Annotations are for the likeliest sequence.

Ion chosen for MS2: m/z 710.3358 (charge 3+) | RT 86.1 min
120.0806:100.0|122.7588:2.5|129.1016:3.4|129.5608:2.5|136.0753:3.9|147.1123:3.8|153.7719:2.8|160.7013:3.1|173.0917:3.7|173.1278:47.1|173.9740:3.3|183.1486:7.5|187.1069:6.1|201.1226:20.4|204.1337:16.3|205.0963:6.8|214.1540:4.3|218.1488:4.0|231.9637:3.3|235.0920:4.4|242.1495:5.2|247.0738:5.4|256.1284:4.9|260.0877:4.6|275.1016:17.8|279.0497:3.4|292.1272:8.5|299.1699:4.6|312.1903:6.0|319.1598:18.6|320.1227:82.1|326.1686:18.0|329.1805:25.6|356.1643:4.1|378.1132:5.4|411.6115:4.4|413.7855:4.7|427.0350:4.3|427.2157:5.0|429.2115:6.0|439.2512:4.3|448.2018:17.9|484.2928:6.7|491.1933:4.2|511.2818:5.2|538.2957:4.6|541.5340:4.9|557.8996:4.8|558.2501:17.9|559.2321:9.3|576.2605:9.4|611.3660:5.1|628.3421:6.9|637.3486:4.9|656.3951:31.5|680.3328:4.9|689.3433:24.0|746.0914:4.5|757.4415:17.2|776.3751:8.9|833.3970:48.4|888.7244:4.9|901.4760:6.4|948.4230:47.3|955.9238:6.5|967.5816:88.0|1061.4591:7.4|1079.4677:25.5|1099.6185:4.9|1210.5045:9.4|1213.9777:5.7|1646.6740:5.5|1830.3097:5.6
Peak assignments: {"F immonium": 120.0806, "y1-H2O": 129.1016, "y1": 147.1123, "a2": 173.1278, "y2-NH3": 187.1069, "b2": 201.1226, "y2": 204.1337, "GF internal": 205.0963, "IQ-CO internal": 214.1540, "IQ internal": 242.1495, "MD internal": 247.0738, "DGS internal": 260.0877, "GFS internal": 292.1272, "QLG internal": 299.1699, "y3": 319.1598, "b3": 329.1805, "MMD internal": 378.1132, "y4": 448.2018, "y5-H2O": 558.2501, "y5-NH3": 559.2321, "y5": 576.2605, "b6-H2O": 628.3421, "y6": 689.3433, "y7": 776.3751, "y8": 833.3970, "b9-H2O": 901.4760, "y9": 948.4230, "y18-H2O^2": 955.9238, "y10-H2O": 1061.4591, "y10": 1079.4677, "y11": 1210.5045}
Interpretation: SIQLGFSSVMMDGSLQEDGK
Certainty: very high, 99%
Other candidates: none
Mods: none; Chemical formula: C89H145N23O33S2; Theoretical neutral mass: 2127.9817 Da; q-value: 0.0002; Organism: Candidatus Thiodictyon

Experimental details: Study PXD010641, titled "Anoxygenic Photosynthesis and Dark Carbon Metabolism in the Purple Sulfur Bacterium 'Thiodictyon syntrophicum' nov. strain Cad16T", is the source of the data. Sample source (organism): Candidatus Thiodictyon syntrophicum str. Cad16. Cell pellets lysed in sodium deoxycholate, sonicated, digested with iST kit; nanoLC C18 column, Q Exactive DDA, label-free quantification with MaxQuant. The protease used was trypsin. Peptides were fragmented with HCD and the spectra were recorded on Q Exactive.